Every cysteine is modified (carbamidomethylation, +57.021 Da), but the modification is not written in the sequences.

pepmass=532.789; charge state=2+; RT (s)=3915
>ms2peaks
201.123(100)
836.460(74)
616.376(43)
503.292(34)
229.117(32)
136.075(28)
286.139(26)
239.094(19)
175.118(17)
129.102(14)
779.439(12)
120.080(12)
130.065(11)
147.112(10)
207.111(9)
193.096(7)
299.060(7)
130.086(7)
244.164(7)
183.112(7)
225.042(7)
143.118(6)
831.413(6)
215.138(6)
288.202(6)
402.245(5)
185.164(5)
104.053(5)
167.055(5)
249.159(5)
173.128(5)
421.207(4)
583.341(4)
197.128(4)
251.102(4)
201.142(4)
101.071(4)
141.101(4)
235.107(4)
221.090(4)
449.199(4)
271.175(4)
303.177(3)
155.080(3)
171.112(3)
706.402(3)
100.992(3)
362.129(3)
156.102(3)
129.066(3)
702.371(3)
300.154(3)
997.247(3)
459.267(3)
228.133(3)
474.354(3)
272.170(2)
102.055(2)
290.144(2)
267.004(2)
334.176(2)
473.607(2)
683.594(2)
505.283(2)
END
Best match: DLGYLTVQR (prob. 99%)
Mods: none
Elemental formula: C47H77N13O15
Calculated mass: 1063.5662 Da
Share of listed intensity explained: 66%
Precursor neutral mass: 1063.563 Da
Annotation: 101.071 imm(Q), 136.075 imm(Y), 143.118 internal LG-CO, 171.112 internal LG, 175.118 y1, 193.096 internal GY-CO, 197.128 internal LT-H2O, 201.123 a2, 215.138 internal LT, 221.090 internal GY, 228.133 internal VQ, 229.117 b2, 286.139 b3, 303.177 y2, 334.176 internal LGY, 402.245 y3, 421.207 a4, 449.199 b4, 503.292 y4, 616.376 y5, 779.439 y6, 836.460 y7

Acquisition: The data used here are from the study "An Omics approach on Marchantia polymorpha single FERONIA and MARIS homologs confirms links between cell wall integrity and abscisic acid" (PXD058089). The biological source of the sample is Marchantia polymorpha. Recorded for this sample: run type: fraction series; material: thallus with rhizoids; pooled conditions: Tak-1, Tak-2, Mpfer-1, Mpmri-1; extract: strong cation exchange fractionation; fraction: SCX fraction 5. Cleavage enzyme: trypsin. The measurements used Q Exactive Plus as the mass spectrometer and HCD for fragmentation.